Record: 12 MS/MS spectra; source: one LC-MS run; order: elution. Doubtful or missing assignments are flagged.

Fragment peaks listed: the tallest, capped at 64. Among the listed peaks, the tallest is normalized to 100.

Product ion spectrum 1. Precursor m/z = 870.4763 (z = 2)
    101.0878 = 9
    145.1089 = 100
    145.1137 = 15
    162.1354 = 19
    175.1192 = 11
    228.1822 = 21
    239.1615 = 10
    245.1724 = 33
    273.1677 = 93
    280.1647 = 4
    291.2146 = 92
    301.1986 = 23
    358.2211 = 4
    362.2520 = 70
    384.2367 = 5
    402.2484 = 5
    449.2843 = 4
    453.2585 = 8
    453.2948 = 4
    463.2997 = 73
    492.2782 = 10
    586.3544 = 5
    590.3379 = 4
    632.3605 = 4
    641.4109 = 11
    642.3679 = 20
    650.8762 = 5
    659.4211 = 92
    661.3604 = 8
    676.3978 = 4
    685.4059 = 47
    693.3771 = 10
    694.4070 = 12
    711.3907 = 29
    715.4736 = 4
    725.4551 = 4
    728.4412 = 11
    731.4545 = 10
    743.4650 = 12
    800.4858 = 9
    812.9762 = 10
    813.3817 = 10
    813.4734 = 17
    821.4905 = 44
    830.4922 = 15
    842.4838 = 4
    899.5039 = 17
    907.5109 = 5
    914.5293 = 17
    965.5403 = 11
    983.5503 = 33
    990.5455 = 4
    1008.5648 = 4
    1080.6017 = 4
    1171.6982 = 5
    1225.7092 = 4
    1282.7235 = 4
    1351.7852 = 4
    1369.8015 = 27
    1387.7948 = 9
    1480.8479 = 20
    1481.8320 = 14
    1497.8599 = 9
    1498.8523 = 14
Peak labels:
y1 +K[+144.1021]	291.2146
y2 +A	362.2520
y3 +T	463.2997
y5 +PV	659.4211
b1 +[+144.1021]-Q	273.1677
b4 +PTK[+144.1021]	743.4650
b5 +G	800.4858
b6 +N	914.5293
y5-H2O	641.4109
y6-H3PO4	728.4412
y7-H3PO4	842.4838
y8-H3PO4	899.5039
y9-H3PO4	1171.6982
y9-H3PO4²⁺	586.3544
y11-H3PO4	1369.8015
y11-H3PO4²⁺	685.4059
b3-H2O	453.2585
b4-H2O	725.4551
b7-H3PO4	983.5503
b7-H3PO4²⁺	492.2782
b8-H3PO4	1080.6017
b9-H3PO4²⁺	590.3379
a1	245.1724
a4	715.4736
precursor-H3PO4²⁺	821.4905
PTK[+144.1021]GN internal	642.3679
cleaved tag	145.1089
Sequences that fit:
- [+144.1021]-QPTK[+144.1021]GNS[+79.9663]PVTAK[+144.1021] - almost certain, 99%

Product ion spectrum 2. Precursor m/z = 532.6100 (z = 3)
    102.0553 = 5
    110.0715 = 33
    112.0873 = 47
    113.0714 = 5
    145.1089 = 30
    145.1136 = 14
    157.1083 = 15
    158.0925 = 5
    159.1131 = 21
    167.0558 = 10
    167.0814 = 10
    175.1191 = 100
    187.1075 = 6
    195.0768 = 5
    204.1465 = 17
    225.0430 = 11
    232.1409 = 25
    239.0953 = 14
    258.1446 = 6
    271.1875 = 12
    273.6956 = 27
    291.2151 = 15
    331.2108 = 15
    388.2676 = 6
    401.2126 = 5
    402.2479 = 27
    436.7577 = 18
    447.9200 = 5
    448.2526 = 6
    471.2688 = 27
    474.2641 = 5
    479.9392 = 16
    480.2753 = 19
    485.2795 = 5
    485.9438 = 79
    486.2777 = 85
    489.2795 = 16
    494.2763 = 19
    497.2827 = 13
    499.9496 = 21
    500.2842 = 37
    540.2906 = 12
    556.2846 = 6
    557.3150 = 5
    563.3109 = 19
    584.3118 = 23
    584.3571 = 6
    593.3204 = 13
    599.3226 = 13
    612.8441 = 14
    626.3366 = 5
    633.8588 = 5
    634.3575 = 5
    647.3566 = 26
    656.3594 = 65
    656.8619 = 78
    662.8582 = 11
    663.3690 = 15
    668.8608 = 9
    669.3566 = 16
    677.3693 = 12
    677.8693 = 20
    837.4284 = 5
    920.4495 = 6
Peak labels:
y1 +R	175.1191
y4 +PER	557.3150
b1 +[+144.1021]-S	232.1409
b2 +V	331.2108
b3 +A	402.2479
b4 +S	489.2795
b7²⁺ +LNR	436.7577
y1-H2O	157.1083
y1-NH3	158.0925
y4-NH3	540.2906
y5-H3PO4	626.3366
y11-H3PO4²⁺	633.8588
b4-H2O	471.2688
b5-H2O	584.3571
b10-H3PO4²⁺	584.3118
a1	204.1465
precursor-H3PO4³⁺	499.9496
VAS internal	258.1446
imm(E)	102.0553
imm(R-NH3)	112.0873
cleaved tag	145.1089
precursor-H3PO4³⁺ iso1	500.2842
y11-H3PO4²⁺ iso1	634.3575
Sequences that fit:
- [+144.1021]-SVASLNRS[+79.9663]PERR - almost certain, 98%

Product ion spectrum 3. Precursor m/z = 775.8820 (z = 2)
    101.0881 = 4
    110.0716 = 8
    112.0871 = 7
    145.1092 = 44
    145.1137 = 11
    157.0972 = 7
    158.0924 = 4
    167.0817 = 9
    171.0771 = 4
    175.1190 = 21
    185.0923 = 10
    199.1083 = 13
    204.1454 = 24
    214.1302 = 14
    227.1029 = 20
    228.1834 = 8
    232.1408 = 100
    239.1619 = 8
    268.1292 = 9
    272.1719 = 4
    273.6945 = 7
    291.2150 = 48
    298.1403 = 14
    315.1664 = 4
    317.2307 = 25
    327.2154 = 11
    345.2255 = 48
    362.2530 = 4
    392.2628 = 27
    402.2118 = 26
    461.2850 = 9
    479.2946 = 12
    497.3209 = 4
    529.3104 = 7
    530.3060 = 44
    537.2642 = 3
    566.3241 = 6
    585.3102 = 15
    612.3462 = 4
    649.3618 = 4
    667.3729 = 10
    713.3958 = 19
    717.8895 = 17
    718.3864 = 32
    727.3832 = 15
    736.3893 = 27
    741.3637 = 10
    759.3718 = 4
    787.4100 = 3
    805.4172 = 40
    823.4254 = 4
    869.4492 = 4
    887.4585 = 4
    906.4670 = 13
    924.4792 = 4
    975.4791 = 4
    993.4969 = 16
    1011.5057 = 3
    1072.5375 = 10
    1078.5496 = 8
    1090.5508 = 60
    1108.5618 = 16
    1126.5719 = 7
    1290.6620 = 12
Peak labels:
y1 +K[+144.1021]	291.2150
y2 +T	392.2628
y3 +S	479.2946
y4 +S	566.3241
y5 +T	667.3729
b1 +[+144.1021]-S	232.1408
b2 +L	345.2255
b4 +PS	529.3104
y3-H2O	461.2850
y5-H2O	649.3618
y6-H3PO4	736.3893
y7-H3PO4	823.4254
y8-H3PO4	924.4792
y9-H3PO4	1011.5057
y10-H3PO4	1108.5618
b2-H2O	327.2154
b5-H2O	612.3462
b8-H3PO4	887.4585
a1	204.1454
a2	317.2307
cleaved tag	145.1092
Sequences that fit:
- [+144.1021]-SLPSTSS[+79.9663]TSSTK[+144.1021] - more likely than not, 65%
- [+144.1021]-SLPST[+79.9663]SSTSSTK[+144.1021] - less likely, 15%
- [+144.1021]-SLPSTS[+79.9663]STSSTK[+144.1021] - less likely, 10%
- [+144.1021]-SLPSTSST[+79.9663]SSTK[+144.1021] - less likely, 5%
Too few site-determining ions to place the modification firmly.

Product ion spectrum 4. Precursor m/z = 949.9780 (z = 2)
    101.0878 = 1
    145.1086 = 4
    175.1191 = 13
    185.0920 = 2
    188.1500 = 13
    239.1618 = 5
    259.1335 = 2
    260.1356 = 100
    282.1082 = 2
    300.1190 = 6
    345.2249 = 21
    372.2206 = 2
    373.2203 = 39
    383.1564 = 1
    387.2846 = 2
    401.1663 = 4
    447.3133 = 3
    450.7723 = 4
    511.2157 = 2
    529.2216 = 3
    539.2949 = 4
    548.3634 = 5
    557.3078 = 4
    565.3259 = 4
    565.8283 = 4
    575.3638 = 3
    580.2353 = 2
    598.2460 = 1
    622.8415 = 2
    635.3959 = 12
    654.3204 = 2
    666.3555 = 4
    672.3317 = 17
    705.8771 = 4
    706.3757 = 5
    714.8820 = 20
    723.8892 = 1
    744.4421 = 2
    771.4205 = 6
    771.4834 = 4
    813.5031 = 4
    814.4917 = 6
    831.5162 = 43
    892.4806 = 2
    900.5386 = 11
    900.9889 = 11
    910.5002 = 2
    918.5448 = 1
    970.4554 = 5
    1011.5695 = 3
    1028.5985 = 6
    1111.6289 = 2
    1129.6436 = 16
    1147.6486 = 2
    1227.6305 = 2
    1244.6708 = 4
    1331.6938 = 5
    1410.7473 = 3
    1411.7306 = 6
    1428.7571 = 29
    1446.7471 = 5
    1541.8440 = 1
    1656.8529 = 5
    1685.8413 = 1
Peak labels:
y1 +R	175.1191
y2 +K[+144.1021]	447.3133
y3 +T	548.3634
y4 +S	635.3959
y6 +PV	831.5162
y9 +TQS[+79.9663]	1227.6305
b1 +[+144.1021]-D	260.1356
b2 +I	373.2203
b4 +PS	557.3078
b5 +D	672.3317
y6-H2O	813.5031
y6-NH3	814.4917
y7-H3PO4	900.5386
y7-H3PO4²⁺	450.7723
y8-H3PO4	1028.5985
y9-H3PO4	1129.6436
y9-H3PO4²⁺	565.3259
y10-H3PO4	1244.6708
y10-H3PO4²⁺	622.8415
y11-H3PO4	1331.6938
y11-H3PO4²⁺	666.3555
y12-H3PO4	1428.7571
y12-H3PO4²⁺	714.8820
y13-H3PO4	1541.8440
y13-H3PO4²⁺	771.4205
b4-H2O	539.2949
b5-H2O	654.3204
b8-H3PO4	970.4554
a2	345.2249
precursor-H3PO4²⁺	900.9889
PS internal	185.0920
PSD-H2O internal	282.1082
PSD internal	300.1190
PSDT internal	401.1663
PSDTQ internal	529.2216
cleaved tag	145.1086
y9-H3PO4²⁺ iso1	565.8283
Sequences that fit:
- [+144.1021]-DIPSDTQS[+79.9663]PVSTK[+144.1021]R - almost certain, 98%

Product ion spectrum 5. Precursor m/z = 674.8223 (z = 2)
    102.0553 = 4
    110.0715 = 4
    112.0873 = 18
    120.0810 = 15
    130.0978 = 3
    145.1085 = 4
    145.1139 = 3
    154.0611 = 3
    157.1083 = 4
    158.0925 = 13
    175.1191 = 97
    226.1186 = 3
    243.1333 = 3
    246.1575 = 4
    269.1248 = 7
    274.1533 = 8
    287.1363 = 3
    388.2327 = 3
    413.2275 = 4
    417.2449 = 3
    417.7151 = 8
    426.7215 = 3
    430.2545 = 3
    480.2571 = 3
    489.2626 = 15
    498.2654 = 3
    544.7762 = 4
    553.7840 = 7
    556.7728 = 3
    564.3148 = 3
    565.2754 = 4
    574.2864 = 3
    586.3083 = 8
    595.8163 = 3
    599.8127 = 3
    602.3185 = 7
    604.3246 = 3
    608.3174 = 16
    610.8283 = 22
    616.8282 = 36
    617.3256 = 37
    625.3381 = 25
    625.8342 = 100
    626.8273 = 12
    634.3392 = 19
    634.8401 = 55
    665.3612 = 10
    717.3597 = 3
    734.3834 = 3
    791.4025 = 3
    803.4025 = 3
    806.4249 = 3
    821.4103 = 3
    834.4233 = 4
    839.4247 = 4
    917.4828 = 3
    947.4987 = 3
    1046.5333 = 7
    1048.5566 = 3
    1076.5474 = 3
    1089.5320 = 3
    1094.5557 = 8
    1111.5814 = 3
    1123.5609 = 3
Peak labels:
y1 +R	175.1191
y3 +LE	417.2449
y4 +F	564.3148
y5 +T	665.3612
b1 +[+144.1021]-E	274.1533
b2 +R	430.2545
y1-H2O	157.1083
y1-NH3	158.0925
y2-NH3	287.1363
y6-H3PO4	734.3834
y7-H3PO4	821.4103
y8-H3PO4²⁺	489.2626
b2-NH3	413.2275
b4-H3PO4	586.3083
b6-H3PO4	834.4233
b6-H3PO4²⁺	417.7151
b7-H3PO4	947.4987
b8-H3PO4	1076.5474
a1	246.1575
precursor-H3PO4²⁺	625.8342
LE internal	243.1333
imm(E)	102.0553
imm(R-NH3)	112.0873
imm(F)	120.0810
cleaved tag	145.1085
Sequences that fit:
- [+144.1021]-ERSS[+79.9663]TFLER - more likely than not, 70%
- [+144.1021]-ERS[+79.9663]STFLER - less likely, 25%
Too few site-determining ions to place the modification firmly.

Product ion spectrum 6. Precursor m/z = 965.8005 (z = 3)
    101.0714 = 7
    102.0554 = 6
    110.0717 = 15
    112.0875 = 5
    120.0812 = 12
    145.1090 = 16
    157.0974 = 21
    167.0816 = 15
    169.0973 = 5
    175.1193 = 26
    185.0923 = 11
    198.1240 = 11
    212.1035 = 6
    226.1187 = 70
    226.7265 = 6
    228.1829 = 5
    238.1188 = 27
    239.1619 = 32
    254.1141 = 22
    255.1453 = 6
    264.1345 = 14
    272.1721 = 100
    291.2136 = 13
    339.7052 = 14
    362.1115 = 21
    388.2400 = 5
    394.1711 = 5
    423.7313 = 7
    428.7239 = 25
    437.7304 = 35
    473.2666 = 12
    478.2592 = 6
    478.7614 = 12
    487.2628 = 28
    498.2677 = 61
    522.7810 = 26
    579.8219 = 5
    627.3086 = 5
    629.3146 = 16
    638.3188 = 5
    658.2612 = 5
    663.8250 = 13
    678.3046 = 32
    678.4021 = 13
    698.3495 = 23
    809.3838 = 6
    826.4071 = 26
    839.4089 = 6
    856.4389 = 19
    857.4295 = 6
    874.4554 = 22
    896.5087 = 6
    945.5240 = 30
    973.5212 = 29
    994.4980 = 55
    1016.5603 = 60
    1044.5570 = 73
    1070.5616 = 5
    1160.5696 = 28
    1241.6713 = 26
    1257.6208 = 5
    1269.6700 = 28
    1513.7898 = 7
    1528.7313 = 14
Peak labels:
y1 +R	175.1193
y2 +P	272.1721
y4 +PE	498.2677
y5 +E	627.3086
y6 +A	698.3495
y7 +Q	826.4071
y9 +PA	994.4980
y12²⁺ +PPS[+79.9663]	678.3046
b2 +[+144.1021]-RS	388.2400
b8	874.4554
b8²⁺	437.7304
b9 +V	973.5212
b9²⁺	487.2628
b10 +A	1044.5570
b10²⁺	522.7810
b12 +PQ	1269.6700
y2-NH3	255.1453
y7-NH3	809.3838
y11-H3PO4	1160.5696
y12-H3PO4	1257.6208
y12-H3PO4²⁺	629.3146
y15-H3PO4	1528.7313
b8-H2O	856.4389
b8-NH3	857.4295
b8-H2O²⁺	428.7239
b9-H2O²⁺	478.2592
a9	945.5240
a10	1016.5603
a12	1241.6713
SP-CO internal	157.0974
SP-H2O internal	167.0816
PA internal	169.0973
SP internal	185.0923
PQ-CO internal	198.1240
PQ internal	226.1187
PPS[+79.9663] internal	362.1115
PPS[+79.9663]PAQ internal	658.2612
imm(Q)	101.0714
imm(E)	102.0554
imm(R-NH3)	112.0875
cleaved tag	145.1090
Sequences that fit:
- [+144.1021]-RSPASSGSVAPQPSSPPS[+79.9663]PAQAEPEPR - highly likely, 95%

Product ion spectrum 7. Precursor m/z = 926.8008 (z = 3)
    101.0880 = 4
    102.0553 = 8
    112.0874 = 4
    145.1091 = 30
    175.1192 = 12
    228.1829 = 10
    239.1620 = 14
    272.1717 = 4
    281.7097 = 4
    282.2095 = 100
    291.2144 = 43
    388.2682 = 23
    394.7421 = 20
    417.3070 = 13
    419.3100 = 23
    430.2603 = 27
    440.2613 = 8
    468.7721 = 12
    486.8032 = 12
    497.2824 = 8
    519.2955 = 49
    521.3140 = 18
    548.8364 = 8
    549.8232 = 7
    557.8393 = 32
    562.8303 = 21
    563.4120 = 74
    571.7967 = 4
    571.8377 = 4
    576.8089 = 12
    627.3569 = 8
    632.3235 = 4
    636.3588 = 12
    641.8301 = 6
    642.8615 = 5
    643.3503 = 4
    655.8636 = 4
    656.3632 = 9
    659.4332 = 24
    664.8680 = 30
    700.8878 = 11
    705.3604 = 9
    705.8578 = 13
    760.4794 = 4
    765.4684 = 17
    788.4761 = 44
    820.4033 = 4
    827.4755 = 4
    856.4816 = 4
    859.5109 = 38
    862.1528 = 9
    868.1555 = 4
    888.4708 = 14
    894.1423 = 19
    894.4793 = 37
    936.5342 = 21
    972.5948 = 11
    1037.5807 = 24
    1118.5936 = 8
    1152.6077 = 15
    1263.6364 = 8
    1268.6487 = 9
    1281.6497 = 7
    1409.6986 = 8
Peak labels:
y1 +K[+144.1021]	291.2144
y2 +K[+144.1021]	563.4120
y2²⁺	282.2095
y4 +SD	765.4684
y5²⁺ +N	440.2613
y6 +G	936.5342
y6²⁺	468.7721
y7 +T	1037.5807
y7²⁺	519.2955
y8 +D	1152.6077
y8²⁺	576.8089
y9 +E	1281.6497
y11 +GA	1409.6986
y11²⁺	705.3604
y13²⁺ +TE	820.4033
b1 +[+144.1021]-K[+144.1021]	417.3070
b3 +LE	659.4332
b4 +E	788.4761
b4²⁺	394.7421
b5 +A	859.5109
b5²⁺	430.2603
b6 +L	972.5948
b6²⁺	486.8032
y9-H2O	1263.6364
y9-H2O²⁺	632.3235
b7-H3PO4²⁺	521.3140
b8-H3PO4²⁺	571.8377
b9-H3PO4²⁺	636.3588
b10-H3PO4²⁺	664.8680
a4	760.4794
precursor-H3PO4³⁺	894.1423
imm(E)	102.0553
cleaved tag	145.1091
y11²⁺ iso1	705.8578
precursor-H3PO4³⁺ iso1	894.4793
Sequences that fit:
- [+144.1021]-K[+144.1021]LEEALS[+79.9663]TEGAEDTGNSDK[+144.1021]K[+144.1021] - almost certain, 98%

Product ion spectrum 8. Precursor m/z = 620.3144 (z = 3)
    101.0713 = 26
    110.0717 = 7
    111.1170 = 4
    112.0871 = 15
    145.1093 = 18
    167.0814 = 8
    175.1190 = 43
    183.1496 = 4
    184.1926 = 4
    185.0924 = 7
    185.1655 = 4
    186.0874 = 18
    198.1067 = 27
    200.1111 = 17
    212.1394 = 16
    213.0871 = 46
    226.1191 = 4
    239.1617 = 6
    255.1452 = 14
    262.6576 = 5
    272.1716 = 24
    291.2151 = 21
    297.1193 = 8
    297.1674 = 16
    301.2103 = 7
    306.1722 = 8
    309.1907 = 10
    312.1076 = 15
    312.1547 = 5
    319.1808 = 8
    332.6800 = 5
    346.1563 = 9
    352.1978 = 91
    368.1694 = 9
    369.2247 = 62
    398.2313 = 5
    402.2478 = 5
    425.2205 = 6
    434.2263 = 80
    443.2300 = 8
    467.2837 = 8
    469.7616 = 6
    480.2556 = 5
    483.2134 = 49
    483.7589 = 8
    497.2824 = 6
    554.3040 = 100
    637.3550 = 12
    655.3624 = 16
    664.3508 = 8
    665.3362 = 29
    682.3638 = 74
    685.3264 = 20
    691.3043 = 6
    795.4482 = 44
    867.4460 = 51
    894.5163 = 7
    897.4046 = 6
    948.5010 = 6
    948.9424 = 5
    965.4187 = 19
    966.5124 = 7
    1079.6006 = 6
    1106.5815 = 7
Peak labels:
y1 +R	175.1190
y2 +P	272.1716
y3 +P	369.2247
y4 +Q	497.2824
y5 +G	554.3040
y6 +Q	682.3638
y7 +L	795.4482
y7²⁺	398.2313
y8 +V	894.5163
b1 +[+144.1021]-R	301.2103
b7	965.4187
b7²⁺	483.2134
y2-NH3	255.1452
y3-NH3	352.1978
y4-NH3	480.2556
y6-NH3	665.3362
b3-H2O	467.2837
b5-H3PO4	655.3624
b5-H2O²⁺	368.1694
b7-H3PO4	867.4460
b7-H3PO4²⁺	434.2263
b8-H3PO4	966.5124
b8-H3PO4²⁺	483.7589
b9-H3PO4	1079.6006
PS-H2O internal	167.0814
PS internal	185.0924
QG internal	186.0874
PD internal	213.0871
QP internal	226.1191
PDV internal	312.1547
imm(Q)	101.0713
imm(R-NH3)	112.0871
cleaved tag	145.1093
Sequences that fit:
- [+144.1021]-RPSTS[+79.9663]PDVLQGQPPR - about even, 55%
- [+144.1021]-RPS[+79.9663]TSPDVLQGQPPR - less likely, 25%
- [+144.1021]-RPST[+79.9663]SPDVLQGQPPR - less likely, 15%
Too few site-determining ions to place the modification firmly.

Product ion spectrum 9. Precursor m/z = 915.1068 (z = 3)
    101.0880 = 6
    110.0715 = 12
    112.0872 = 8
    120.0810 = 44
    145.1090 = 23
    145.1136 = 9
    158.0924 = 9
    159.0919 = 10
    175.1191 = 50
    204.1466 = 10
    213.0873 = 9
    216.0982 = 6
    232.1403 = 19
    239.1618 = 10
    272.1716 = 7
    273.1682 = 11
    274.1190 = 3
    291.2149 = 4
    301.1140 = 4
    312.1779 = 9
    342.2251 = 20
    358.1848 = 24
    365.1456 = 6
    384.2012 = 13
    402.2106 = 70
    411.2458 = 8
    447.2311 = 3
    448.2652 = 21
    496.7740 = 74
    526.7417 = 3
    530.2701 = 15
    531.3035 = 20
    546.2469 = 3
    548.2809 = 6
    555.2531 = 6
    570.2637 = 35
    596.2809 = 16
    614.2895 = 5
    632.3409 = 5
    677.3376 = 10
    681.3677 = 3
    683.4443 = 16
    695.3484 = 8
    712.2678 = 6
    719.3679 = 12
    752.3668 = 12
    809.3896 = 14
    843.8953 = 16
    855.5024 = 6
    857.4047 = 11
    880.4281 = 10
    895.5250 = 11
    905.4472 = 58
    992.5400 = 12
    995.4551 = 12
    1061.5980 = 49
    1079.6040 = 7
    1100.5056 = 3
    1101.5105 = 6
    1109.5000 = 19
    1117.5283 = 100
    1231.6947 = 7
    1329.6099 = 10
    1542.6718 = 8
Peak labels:
y1 +R	175.1191
y2 +H	312.1779
y3 +V	411.2458
y4 +K[+144.1021]	683.4443
y4²⁺	342.2251
y6 +PD	895.5250
y6²⁺	448.2652
b1 +[+144.1021]-Q	273.1682
b3 +SS	447.2311
b4 +T	548.2809
b5 +F	695.3484
b6 +G	752.3668
b7 +G	809.3896
b8 +A	880.4281
b9 +D	995.4551
b11 +GG	1109.5000
y1-NH3	158.0924
y8-H3PO4	1061.5980
y8-H3PO4²⁺	531.3035
y10-H3PO4	1231.6947
b4-H2O	530.2701
b5-H2O	677.3376
SAG internal	216.0982
GGAD internal	301.1140
imm(H)	110.0715
imm(R-NH3)	112.0872
imm(F)	120.0810
cleaved tag	145.1090
Sequences that fit:
- [+144.1021]-QSSTFGGADGGFSAGIPS[+79.9663]PDK[+144.1021]VHR - almost certain, 99%

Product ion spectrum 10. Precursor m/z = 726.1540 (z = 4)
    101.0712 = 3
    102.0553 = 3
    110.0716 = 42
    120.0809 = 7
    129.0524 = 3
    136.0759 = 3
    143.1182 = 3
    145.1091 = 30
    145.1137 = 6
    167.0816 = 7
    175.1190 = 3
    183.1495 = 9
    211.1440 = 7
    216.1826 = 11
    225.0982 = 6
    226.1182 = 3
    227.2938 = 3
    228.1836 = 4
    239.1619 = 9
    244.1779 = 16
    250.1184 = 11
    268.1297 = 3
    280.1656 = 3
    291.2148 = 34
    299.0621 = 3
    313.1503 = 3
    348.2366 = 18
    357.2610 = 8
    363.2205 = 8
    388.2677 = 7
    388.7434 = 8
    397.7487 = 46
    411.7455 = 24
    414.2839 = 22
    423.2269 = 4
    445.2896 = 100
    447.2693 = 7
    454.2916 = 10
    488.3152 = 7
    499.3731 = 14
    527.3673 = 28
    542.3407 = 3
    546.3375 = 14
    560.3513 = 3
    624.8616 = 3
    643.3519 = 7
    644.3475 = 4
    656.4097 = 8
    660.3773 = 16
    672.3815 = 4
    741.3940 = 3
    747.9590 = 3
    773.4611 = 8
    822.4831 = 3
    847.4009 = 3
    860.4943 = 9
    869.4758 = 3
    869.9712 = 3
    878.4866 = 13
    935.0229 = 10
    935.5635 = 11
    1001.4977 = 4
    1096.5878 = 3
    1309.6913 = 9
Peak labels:
y1 +K[+144.1021]	291.2148
y2 +G	348.2366
y3 +P	445.2896
y4 +T	546.3375
y5 +N	660.3773
y6 +L	773.4611
y7 +S	860.4943
y11	1309.6913
y14²⁺ +SSK[+144.1021]	878.4866
y15²⁺ +I	935.0229
b1 +[+144.1021]-V	244.1779
b2 +L	357.2610
b3 +G	414.2839
b4 +L	527.3673
b5 +E	656.4097
y5-NH3	643.3519
y14-H2O²⁺	869.4758
y14-NH3²⁺	869.9712
b7-H3PO4	822.4831
b8-H3PO4	935.5635
b12-H3PO4²⁺	747.9590
a1	216.1826
a4	499.3731
PL-CO internal	183.1495
PL internal	211.1440
SH internal	225.0982
PQ internal	226.1182
PQS internal	313.1503
SSK[+144.1021] internal	447.2693
ISSK[+144.1021] internal	560.3513
imm(Q)	101.0712
imm(E)	102.0553
imm(H)	110.0716
cleaved tag	145.1091
Sequences that fit:
- [+144.1021]-VLGLES[+79.9663]PLISSK[+144.1021]PQSHSLNTPGK[+144.1021] - almost certain, 99%

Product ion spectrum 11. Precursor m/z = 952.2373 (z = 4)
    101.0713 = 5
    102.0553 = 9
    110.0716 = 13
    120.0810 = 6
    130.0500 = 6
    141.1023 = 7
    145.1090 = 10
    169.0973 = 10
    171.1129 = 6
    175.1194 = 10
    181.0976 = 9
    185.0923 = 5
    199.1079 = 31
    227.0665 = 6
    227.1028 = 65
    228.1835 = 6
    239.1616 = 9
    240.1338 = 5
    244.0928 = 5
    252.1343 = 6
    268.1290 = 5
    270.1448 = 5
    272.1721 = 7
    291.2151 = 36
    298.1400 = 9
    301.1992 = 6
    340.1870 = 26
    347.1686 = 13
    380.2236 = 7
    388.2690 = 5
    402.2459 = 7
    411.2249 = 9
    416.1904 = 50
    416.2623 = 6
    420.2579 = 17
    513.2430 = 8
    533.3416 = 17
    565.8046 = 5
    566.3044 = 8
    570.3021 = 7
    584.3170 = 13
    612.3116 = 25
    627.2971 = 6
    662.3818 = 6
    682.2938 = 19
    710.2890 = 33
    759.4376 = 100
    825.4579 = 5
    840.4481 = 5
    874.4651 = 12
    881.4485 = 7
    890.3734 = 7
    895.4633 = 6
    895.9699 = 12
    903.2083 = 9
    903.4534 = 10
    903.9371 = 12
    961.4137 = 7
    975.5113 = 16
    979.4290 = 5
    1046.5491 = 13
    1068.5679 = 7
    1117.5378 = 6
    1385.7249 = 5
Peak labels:
y1 +K[+144.1021]	291.2151
y2 +E	420.2579
y3 +L	533.3416
y4 +E	662.3818
y5 +P	759.4376
y5²⁺	380.2236
y6 +D	874.4651
y7 +T	975.5113
y8 +A	1046.5491
y11 +PEL	1385.7249
b2 +[+144.1021]-SD	347.1686
b5 +S[+79.9663]PV	710.2890
b8 +PTA	979.4290
y2-H2O	402.2459
b3-H3PO4	416.1904
b4-H3PO4	513.2430
b5-H3PO4	612.3116
b7-H2O	890.3734
b8-H3PO4	881.4485
b8-H2O	961.4137
b15-H3PO4²⁺	840.4481
b20-NH3²⁺	1117.5378
a5	682.2938
AP-CO internal	141.1023
AP internal	169.0973
VA internal	171.1129
PT-H2O internal	181.0976
PS internal	185.0923
PT internal	199.1079
PE internal	227.1028
PTA-H2O internal	252.1343
PTA internal	270.1448
APE internal	298.1400
PEL internal	340.1870
APEL internal	411.2249
PELATD internal	627.2971
imm(E)	102.0553
cleaved tag	145.1090
Sequences that fit:
- [+144.1021]-SDS[+79.9663]PVPTAPTSSGPK[+144.1021]PSTTSVAPELATDPELEK[+144.1021] - highly likely, 90%

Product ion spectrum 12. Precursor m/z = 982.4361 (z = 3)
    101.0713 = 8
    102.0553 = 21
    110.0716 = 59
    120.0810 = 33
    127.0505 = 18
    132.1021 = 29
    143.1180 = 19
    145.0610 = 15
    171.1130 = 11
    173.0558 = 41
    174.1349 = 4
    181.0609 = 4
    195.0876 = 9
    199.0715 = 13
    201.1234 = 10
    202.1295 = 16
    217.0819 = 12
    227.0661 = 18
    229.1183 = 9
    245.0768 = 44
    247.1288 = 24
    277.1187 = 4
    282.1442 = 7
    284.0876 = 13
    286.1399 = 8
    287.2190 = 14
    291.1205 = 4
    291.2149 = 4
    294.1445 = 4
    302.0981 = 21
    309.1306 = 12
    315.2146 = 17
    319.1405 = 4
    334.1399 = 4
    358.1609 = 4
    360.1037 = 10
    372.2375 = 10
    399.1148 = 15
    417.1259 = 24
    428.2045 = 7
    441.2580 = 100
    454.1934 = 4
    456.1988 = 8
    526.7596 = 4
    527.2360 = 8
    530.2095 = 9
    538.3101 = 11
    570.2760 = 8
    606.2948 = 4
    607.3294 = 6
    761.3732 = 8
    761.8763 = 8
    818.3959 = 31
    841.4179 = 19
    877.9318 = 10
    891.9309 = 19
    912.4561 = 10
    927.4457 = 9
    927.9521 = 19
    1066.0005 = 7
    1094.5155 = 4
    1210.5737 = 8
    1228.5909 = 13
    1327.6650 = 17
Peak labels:
y1 +L	132.1021
y2 +D	247.1288
b1 +[+144.1021]-G	202.1295
b2 +I	315.2146
b3 +G	372.2375
y2-H2O	229.1183
y3-H2O	358.1609
y5-H2O	530.2095
b4-H3PO4	441.2580
b5-H3PO4	538.3101
b8-H3PO4	841.4179
b9-H3PO4	912.4561
b13-H3PO4	1228.5909
b14-H3PO4	1327.6650
b16-H3PO4²⁺	761.3732
b17-H3PO4²⁺	818.3959
b18-H3PO4²⁺	891.9309
b19-H3PO4²⁺	927.4457
a1	174.1349
a2	287.2190
IG-CO internal	143.1180
GD-CO internal	145.0610
IG internal	171.1130
GD internal	173.0558
HG internal	195.0876
TD-H2O internal	199.0715
TD internal	217.0819
DE-H2O internal	227.0661
DE internal	245.0768
FE internal	277.1187
GDE-H2O internal	284.0876
PST internal	286.1399
GDE internal	302.0981
HGN internal	309.1306
GNF internal	319.1405
FEG internal	334.1399
DED internal	360.1037
GDED internal	417.1259
HGNF internal	456.1988
imm(E)	102.0553
imm(H)	110.0716
imm(F)	120.0810
b16-H3PO4²⁺ iso1	761.8763
b19-H3PO4²⁺ iso1	927.9521
Sequences that fit:
- [+144.1021]-GIGS[+79.9663]PSTDASASAVHGNFAFEGIGDEDL - highly likely, 95%

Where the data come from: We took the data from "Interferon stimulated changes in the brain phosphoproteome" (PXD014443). The sample derives from Mus musculus. Urea/thiourea lysis, reduction/alkylation, trypsin digestion, 4-plex iTRAQ labelling, phosphopeptide enrichment into single, multi and non-phosphorylated pools, offline HILIC fractionation (10 fractions), DDA on Q Exactive Plus. Sample details: material: primary astrocytes; extract: singly phosphorylated peptides; fraction: 2. Digestion was done with trypsin.